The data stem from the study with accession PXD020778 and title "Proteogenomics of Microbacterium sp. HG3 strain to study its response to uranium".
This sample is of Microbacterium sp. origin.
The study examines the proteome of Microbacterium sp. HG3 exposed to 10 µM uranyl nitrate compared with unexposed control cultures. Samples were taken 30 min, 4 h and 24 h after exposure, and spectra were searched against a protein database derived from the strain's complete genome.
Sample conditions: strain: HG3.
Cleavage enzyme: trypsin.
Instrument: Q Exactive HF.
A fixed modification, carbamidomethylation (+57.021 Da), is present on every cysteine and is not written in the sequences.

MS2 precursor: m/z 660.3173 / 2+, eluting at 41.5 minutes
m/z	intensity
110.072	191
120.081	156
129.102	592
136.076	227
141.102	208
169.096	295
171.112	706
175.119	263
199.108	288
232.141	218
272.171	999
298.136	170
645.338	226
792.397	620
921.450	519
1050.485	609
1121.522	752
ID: TPAEEFNEAVGR
How sure: confident, 99%
Could also be: none
PTMs: none
Chemical formula: C56H86N16O21
Calculated monoisotopic mass: 1318.6153 Da
Precursor error: +3.6 ppm
Observed mass: 1318.620 Da
Residues the ladder does not order: T1-P2, N7-V10
Ion assignments: y1 (175.119) | y2 (232.141) | y6 (645.338) | y7 (792.397) | y8 (921.450) | y9 (1050.485) | y10 (1121.522) | b2 (199.108) | a2 (171.112) | PA-CO internal (141.102) | PA internal (169.096) | immonium F (120.081)